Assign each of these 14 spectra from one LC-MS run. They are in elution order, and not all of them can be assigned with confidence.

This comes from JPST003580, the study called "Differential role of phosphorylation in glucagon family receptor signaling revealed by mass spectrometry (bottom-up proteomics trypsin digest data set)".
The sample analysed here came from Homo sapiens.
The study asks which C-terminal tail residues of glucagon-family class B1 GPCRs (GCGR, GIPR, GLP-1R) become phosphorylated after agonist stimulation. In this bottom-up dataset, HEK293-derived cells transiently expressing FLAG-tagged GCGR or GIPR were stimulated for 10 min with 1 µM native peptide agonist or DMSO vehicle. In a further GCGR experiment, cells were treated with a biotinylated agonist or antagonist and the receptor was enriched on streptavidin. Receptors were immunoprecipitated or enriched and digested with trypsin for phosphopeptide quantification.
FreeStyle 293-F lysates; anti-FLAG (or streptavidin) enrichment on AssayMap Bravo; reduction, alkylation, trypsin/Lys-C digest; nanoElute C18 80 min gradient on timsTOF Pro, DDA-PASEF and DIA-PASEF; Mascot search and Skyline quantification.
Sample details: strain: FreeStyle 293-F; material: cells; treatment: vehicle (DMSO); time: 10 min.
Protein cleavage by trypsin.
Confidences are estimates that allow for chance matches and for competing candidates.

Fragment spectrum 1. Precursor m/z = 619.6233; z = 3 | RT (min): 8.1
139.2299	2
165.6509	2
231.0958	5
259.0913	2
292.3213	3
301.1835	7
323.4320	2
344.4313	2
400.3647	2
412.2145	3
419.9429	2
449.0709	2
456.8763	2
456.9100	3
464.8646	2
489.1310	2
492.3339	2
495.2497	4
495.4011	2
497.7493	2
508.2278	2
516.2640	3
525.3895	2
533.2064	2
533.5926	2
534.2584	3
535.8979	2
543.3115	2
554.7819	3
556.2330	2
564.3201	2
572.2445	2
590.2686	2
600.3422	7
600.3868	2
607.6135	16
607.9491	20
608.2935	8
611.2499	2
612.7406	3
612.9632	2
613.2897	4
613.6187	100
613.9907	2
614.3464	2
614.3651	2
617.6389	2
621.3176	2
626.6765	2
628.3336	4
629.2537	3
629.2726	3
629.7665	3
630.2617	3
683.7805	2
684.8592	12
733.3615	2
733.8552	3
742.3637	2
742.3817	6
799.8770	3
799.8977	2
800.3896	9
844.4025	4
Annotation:
mz,ion
301.1835,y(3) +PGK
543.3115,y(5) +NK
600.3422,y(6) +G
844.4025,y(8) +ED
684.8592,y(13)^2+
742.3817,y(14)^2+ +N(+0.98)
495.2497,y(14)^3+
799.8977,y(15)^2+ +D
533.5926,y(15)^3+
259.0913,b(2) +EE
629.2726,b(11)^2+
554.7819,y(11)-18^2+
733.3615,y(14)-18^2+
733.8552,y(14)-17^2+
231.0958,a(2)
613.6187,p-18^3+
412.2145,int. PGKE
Putative peptide: EEDN(+0.98)NKPGKEDGNKPGK
P(correct): 35%
Alternative assignments: anything else, probability 65%

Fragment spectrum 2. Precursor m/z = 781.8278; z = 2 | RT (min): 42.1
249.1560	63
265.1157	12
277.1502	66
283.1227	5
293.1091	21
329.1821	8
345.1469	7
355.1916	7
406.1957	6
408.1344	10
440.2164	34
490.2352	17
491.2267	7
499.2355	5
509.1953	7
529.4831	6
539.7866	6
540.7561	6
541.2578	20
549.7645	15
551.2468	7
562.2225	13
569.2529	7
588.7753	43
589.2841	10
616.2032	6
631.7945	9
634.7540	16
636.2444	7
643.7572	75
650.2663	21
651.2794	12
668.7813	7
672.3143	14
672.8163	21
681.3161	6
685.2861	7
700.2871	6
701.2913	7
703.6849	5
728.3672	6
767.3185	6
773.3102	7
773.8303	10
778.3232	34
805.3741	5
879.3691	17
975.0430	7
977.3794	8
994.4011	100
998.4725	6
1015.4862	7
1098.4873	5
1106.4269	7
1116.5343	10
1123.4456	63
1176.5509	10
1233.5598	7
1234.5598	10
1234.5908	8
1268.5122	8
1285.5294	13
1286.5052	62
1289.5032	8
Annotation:
mz,ion
490.2352,y(3) +WER
650.2663,y(4) +C(+57.02)
778.3232,y(5) +Q
879.3691,y(6) +T
994.4011,y(7) +N(+0.98)
1123.4456,y(8) +E
562.2225,y(8)^2+
1286.5052,y(9) +Y
643.7572,y(9)^2+
700.2871,y(10)^2+ +L
277.1502,b(2) +YL
440.2164,b(3) +Y
569.2529,b(4) +E
977.3794,y(7)-17
1106.4269,y(8)-17
1268.5122,y(9)-18
634.7540,y(9)-18^2+
551.2468,b(4)-18
767.3185,b(6)-18
249.1560,a(2)
541.2578,a(4)
773.3102,p-17^2+
265.1157,int. YE-28
293.1091,int. YE
406.1957,int. LYE
408.1344,int. YEN(+0.98)
Putative peptide: YLYEN(+0.98)TQC(+57.02)WER
P(correct): 99%
Precursor mass error: -6.2 ppm
From protein: Gastric inhibitory polypeptide receptor (GIPR, P48546)
Order taken from the database: W9-R11

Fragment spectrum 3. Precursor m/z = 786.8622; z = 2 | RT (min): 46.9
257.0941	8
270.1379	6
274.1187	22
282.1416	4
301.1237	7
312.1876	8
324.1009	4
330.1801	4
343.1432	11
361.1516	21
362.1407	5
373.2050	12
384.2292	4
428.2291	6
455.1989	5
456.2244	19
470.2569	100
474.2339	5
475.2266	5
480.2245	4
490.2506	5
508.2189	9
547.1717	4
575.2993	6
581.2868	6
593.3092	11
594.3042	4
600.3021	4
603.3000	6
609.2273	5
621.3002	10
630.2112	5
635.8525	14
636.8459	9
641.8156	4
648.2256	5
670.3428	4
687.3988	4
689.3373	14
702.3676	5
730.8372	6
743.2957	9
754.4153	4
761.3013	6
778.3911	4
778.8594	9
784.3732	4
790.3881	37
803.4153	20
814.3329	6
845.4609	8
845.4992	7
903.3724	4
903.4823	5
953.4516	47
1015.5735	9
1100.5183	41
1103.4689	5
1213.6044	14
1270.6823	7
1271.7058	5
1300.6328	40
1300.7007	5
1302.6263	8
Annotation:
mz,ion
373.2050,y(4)
470.2569,y(5) +P
670.3428,y(7) +AE
547.1717,b(4)
648.2256,b(5) +T
761.3013,b(6) +L
903.3724,b(8) +AA
1103.4689,b(10) +AE
581.2868,y(6)-18
630.2112,b(5)-18
743.2957,b(6)-18
814.3329,b(7)-18
282.1416,int. PPS
Putative peptide: EC(+57.02)QETLAAAEPPSGL
P(correct): 85%
Alternative assignments: anything else, probability 15%
Precursor mass error: -2.5 ppm
From protein: Gastric inhibitory polypeptide receptor (GIPR, P48546)
Order taken from the database: E1-E4, A9-E10, P12-L15

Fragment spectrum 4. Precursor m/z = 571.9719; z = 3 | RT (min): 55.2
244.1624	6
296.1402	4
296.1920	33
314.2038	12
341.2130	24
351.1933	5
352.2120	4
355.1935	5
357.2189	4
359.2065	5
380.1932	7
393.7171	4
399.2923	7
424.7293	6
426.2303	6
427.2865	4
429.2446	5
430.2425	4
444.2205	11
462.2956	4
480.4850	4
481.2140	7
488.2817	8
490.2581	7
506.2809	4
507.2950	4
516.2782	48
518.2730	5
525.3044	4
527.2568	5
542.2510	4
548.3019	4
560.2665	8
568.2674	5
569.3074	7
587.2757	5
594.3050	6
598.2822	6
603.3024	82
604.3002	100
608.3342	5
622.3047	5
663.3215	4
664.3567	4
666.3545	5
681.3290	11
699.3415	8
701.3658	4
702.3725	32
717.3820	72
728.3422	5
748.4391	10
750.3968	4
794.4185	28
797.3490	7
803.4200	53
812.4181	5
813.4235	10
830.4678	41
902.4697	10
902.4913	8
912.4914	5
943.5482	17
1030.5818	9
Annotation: no assignments
Putative peptide: unassigned

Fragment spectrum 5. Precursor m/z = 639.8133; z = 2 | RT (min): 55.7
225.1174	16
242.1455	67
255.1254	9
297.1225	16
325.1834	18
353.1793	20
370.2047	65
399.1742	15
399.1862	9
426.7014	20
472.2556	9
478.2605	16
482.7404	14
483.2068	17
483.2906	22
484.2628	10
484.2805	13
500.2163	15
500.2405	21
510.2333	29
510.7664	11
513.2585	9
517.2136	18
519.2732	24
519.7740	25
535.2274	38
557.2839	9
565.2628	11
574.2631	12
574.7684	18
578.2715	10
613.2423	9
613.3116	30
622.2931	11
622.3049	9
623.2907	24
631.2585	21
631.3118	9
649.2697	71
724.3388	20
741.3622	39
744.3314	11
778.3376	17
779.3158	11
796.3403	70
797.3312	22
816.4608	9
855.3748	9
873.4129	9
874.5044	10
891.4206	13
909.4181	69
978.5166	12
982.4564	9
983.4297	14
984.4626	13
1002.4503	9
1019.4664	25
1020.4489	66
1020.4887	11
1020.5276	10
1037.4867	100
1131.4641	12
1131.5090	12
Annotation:
mz,ion
297.1225,y(2) +MF
535.2274,y(4) +HT
649.2697,y(5) +N
796.3403,y(6) +F
909.4181,y(7) +L
1037.4867,y(8) +Q
242.1455,b(2) +LQ
370.2047,b(3) +Q
483.2906,b(4) +L
557.2839,b(9)^2+
517.2136,y(4)-18
631.2585,y(5)-18
778.3376,y(6)-18
779.3158,y(6)-17
891.4206,y(7)-18
1019.4664,y(8)-18
1020.4489,y(8)-17
510.2333,y(8)-18^2+
574.2631,y(9)-18^2+
574.7684,y(9)-17^2+
225.1174,b(2)-17
353.1793,b(3)-17
482.7404,b(8)-18^2+
631.3118,p-17^2+
399.1742,int. FNH
500.2163,int. FNHT
Putative peptide: LQQLFNHTMF
P(correct): 99%
Precursor mass error: -8.3 ppm
Order taken from the database: L1-Q2, H7-T8

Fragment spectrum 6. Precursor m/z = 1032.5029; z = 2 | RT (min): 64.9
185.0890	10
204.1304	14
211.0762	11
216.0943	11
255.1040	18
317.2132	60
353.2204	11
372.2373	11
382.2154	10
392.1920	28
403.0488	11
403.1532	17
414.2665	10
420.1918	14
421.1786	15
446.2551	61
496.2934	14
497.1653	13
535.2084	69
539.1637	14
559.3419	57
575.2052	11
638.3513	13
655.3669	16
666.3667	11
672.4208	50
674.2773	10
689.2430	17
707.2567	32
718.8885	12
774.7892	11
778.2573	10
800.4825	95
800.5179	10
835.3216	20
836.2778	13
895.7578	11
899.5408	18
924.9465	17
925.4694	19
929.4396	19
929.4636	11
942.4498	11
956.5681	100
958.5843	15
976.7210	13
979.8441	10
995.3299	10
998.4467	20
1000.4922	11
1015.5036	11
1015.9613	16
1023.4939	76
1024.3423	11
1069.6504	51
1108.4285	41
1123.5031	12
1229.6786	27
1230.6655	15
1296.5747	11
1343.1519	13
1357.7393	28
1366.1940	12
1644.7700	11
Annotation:
mz,ion
204.1304,y(2) +GK
317.2132,y(3) +L
446.2551,y(4) +E
559.3419,y(5) +L
672.4208,y(6) +L
800.4825,y(7) +Q
899.5408,y(8) +V
956.5681,y(9) +G
1069.6504,y(10) +L
1229.6786,y(11) +C(+57.02)
1357.7393,y(12) +Q
924.9465,y(17)^2+
216.0943,b(2) +(+57.02)-GT
420.1918,b(4) +GF
535.2084,b(5) +D
707.2567,b(7) +GD
835.3216,b(8) +Q
995.3299,b(9) +C(+57.02)
1108.4285,b(10) +L
255.1040,b(3)-18
689.2430,b(7)-18
1023.4939,p-18^2+
Putative peptide: (+57.02)-GTGFDGDQC(+57.02)LGVQLLELGK
P(correct): 75%
Alternative assignments: anything else, probability 25%

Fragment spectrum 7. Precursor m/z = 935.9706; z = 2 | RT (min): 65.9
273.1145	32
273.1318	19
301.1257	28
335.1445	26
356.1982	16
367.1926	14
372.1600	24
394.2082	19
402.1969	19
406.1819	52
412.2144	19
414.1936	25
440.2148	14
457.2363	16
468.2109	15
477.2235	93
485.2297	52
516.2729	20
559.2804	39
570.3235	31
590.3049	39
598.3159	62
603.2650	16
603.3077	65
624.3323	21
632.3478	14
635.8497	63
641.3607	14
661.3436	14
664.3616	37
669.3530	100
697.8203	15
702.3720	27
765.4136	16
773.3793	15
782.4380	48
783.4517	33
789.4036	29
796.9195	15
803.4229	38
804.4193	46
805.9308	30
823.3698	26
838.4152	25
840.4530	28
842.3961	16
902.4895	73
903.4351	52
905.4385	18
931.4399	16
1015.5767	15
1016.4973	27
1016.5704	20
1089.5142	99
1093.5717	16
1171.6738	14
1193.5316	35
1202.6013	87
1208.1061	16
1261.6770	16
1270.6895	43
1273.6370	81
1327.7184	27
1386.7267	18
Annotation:
mz,ion
335.1445,y(2) +C(+57.02)R
406.1819,y(3) +A
477.2235,y(4) +A
590.3049,y(5) +L
661.3436,y(6) +A
789.4036,y(7) +Q
903.4351,y(8) +N
1089.5142,y(9) +W
1202.6013,y(10) +L
1273.6370,y(11) +A
1386.7267,y(12) +L
414.1936,b(4)
485.2297,b(5) +A
598.3159,b(6) +L
669.3530,b(7) +A
782.4380,b(8) +L
842.3961,y(15)-17^2+
468.2109,b(5)-17
765.4136,b(8)-17
457.2363,a(5)
570.3235,a(6)
641.3607,a(7)
273.1318,int. WN-28
301.1257,int. WN
Putative peptide: LGDQALALWNQALAAC(+57.02)R
P(correct): 99%
Precursor mass error: -13.5 ppm
From protein: Gastric inhibitory polypeptide receptor (GIPR, P48546)
Order taken from the database: L1-Q4, C16-R17

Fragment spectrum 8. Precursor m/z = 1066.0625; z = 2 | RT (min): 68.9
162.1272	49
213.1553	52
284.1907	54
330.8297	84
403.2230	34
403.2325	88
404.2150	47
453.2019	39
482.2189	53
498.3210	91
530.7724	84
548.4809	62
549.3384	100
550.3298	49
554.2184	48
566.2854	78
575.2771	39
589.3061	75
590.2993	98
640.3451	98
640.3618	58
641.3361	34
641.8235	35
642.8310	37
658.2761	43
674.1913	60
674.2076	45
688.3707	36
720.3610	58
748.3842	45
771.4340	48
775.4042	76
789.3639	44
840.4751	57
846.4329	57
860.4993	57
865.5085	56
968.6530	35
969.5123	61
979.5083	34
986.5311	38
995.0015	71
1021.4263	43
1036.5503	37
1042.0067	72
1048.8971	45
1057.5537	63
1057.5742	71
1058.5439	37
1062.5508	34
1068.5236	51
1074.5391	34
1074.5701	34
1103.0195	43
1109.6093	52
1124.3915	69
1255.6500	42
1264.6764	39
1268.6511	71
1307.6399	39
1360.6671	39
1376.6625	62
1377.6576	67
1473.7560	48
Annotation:
mz,ion
403.2325,y(3) +VER
589.3061,y(4) +W
688.3707,y(5) +V
775.4042,y(6) +S
846.4329,y(7) +A
1074.5701,y(9) +EV
1360.6671,y(12) +SQA
1473.7560,y(13) +L
284.1907,b(2) +(+57.02)-LL
498.3210,b(4) +LT
771.4340,b(6) +C(+57.02)L
986.5311,b(8) +SQ
1057.5742,b(9) +A
1255.6500,y(11)-18
640.3451,b(5)-18
840.4751,b(7)-18
969.5123,b(8)-17
1268.6511,b(11)-17
1057.5537,p-17^2+
Putative peptide: (+57.02)-LLLTC(+57.02)LSQAEVASVWVER
P(correct): 70%
Alternative assignments: anything else, probability 30%

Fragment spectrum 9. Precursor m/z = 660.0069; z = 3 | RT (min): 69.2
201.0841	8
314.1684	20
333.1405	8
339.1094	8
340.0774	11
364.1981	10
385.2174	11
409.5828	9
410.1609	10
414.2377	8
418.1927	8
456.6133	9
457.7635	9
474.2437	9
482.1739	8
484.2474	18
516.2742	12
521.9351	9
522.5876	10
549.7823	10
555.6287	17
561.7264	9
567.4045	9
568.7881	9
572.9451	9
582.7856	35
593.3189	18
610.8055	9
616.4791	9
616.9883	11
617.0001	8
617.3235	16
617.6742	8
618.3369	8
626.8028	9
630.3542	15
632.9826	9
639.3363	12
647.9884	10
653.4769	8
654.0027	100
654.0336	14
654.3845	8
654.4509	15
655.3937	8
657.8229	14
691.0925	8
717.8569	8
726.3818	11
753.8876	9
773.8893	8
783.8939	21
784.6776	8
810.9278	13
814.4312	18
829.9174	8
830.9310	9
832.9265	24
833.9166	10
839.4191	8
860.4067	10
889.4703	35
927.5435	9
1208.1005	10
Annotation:
mz,ion
630.3542,y(5)
814.4312,y(7) +SP
927.5435,y(8) +L
832.9265,y(15)^2+
889.4703,y(16)^2+ +L
593.3189,y(16)^3+
201.0841,b(2) +EA
314.1684,b(3) +L
385.2174,y(3)-18
654.0027,p-18^3+
Putative peptide: EALVDTLTGILSPVQEVR + a calcium ion in place of two protons (+37.947 Da) (site open)
P(correct): 25%
Alternative assignments: anything else, probability 75%

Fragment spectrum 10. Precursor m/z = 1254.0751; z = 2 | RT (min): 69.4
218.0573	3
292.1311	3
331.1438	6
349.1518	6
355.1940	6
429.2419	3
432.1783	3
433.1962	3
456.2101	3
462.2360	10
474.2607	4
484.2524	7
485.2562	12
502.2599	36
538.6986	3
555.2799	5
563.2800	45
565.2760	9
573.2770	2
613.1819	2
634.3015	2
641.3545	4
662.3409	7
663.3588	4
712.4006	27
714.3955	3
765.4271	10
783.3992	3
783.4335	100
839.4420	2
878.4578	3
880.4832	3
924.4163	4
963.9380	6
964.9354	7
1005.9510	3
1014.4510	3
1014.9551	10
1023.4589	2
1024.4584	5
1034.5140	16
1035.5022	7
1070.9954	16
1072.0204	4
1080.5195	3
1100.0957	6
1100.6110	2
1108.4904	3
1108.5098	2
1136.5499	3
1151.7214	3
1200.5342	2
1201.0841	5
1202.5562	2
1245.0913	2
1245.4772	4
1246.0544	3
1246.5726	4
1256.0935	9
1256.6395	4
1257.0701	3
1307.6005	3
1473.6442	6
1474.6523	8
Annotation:
mz,ion
292.1311,y(2) +C(+57.02)L
349.1518,y(3) +G
462.2360,y(4) +L
563.2800,y(5) +T
662.3409,y(6) +V
1034.5140,y(10)
1307.6005,y(13) +GDT
355.1940,b(4)
502.2599,b(5) +F
712.4006,b(7) +PL
783.4335,b(8) +A
880.4832,b(9) +P
1200.5342,b(11) +C(+57.02)C(+57.02)
1473.6442,b(14) +GDT
484.2524,b(5)-18
765.4271,b(8)-18
1245.0913,p-18^2+
218.0573,int. C(+57.02)G
1474.6523,b(14) M+1
Putative peptide: APSVFPLAPC(+57.02)C(+57.02)GDTPSSTVTLGC(+57.02)L
P(correct): 99%
Precursor mass error: -7.4 ppm
Order taken from the database: A1-V4, P6-L7, G12-T14, P15-T18, C23-L24

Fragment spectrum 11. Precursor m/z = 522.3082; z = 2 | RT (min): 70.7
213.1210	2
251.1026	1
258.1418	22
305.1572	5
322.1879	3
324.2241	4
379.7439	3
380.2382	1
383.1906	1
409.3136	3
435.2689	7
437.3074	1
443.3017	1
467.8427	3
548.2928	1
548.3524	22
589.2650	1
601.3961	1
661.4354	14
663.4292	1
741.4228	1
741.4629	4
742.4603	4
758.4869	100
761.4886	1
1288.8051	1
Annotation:
mz,ion
322.1879,y(2) +FR
435.2689,y(3) +L
548.3524,y(4) +L
661.4354,y(5) +L
758.4869,y(6) +P
379.7439,y(6)^2+
383.1906,b(3) +(+57.02)-DLP
305.1572,y(2)-17
741.4629,y(6)-17
258.1418,a(2)
324.2241,int. LPL
437.3074,int. LPLL
Putative peptide: (+57.02)-DLPLLLFR
P(correct): 70%
Alternative assignments: anything else, probability 30%

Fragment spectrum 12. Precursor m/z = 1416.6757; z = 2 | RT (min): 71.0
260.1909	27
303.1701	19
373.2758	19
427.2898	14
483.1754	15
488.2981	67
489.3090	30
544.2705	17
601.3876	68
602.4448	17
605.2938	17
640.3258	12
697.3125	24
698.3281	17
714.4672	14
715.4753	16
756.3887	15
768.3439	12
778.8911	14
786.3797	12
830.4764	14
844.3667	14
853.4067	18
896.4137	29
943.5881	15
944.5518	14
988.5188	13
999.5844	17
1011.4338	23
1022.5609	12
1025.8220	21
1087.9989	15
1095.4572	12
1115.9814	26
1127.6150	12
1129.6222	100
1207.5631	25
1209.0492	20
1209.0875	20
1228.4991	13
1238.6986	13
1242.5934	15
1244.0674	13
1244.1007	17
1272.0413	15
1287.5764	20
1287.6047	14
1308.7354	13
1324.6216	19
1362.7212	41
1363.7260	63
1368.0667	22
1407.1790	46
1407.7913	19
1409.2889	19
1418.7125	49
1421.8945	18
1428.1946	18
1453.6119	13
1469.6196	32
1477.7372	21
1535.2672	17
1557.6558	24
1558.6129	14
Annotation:
mz,ion
260.1909,y(2) +IK
373.2758,y(3) +I
488.2981,y(4) +D
601.3876,y(5) +I
714.4672,y(6) +I
1362.7212,y(12)
1242.5934,y(22)^2+
697.3125,b(6)
768.3439,b(7) +A
896.4137,b(8) +Q
1011.4338,b(9) +D
1469.6196,b(13)
1095.4572,b(10)-17
1407.1790,p-18^2+
715.4753,y(6) M+1
1363.7260,y(12) M+1
Putative peptide: ALYAYDAQDTDELSFNANDIIDIIK with an M+1 precursor
P(correct): 80%
Alternative assignments: anything else, probability 20%

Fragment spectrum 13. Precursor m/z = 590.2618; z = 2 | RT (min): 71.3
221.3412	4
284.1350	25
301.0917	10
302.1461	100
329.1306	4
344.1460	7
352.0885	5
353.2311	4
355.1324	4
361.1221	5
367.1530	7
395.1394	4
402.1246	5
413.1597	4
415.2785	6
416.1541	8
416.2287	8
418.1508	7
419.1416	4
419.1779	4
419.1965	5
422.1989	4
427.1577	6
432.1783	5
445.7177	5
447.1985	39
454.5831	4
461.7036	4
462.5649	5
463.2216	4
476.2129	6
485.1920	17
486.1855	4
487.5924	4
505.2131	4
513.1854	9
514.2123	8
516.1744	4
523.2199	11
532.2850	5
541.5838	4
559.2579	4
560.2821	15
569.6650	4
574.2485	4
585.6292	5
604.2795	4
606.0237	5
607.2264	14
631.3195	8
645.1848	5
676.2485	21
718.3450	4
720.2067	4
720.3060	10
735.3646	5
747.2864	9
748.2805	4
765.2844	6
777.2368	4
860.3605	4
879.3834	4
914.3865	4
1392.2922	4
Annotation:
mz,ion
302.1461,y(2) +PW
416.1541,b(4)
301.0917,b(3)-18
747.2864,b(6)-18
860.3605,b(7)-18
Putative peptide: ASC(+57.02)PWYLPW
P(correct): 50%
Alternative assignments: anything else, probability 50%

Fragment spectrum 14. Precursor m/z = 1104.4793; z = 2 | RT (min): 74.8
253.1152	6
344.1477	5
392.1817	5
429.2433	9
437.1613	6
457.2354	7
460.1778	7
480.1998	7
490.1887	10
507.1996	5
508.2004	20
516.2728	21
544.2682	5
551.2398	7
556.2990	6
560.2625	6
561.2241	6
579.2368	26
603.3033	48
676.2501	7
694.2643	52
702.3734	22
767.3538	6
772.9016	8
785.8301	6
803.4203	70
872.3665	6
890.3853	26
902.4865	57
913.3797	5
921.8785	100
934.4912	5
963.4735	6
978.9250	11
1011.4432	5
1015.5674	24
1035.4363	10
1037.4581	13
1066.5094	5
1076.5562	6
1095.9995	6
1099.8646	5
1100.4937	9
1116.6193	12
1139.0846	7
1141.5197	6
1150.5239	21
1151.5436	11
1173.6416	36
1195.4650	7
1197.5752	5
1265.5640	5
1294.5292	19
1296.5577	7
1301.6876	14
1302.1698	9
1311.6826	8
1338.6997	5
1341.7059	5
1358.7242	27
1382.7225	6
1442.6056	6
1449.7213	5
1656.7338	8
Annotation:
mz,ion
253.1152,y(2) +AY
767.3538,y(7)
544.2682,b(5)
1035.4363,b(10)
1195.4650,b(11) +C(+57.02)
1294.5292,b(12) +V
Putative peptide: VPAFEGDDGFC(+57.02)VFESNAIAY
P(correct): 90%
Precursor mass error: -3.5 ppm
From protein: Elongation factor 1-gamma (EEF1G, P26641)
Order taken from the database: V1-E5, G6-F10, E14-I18, A19-Y20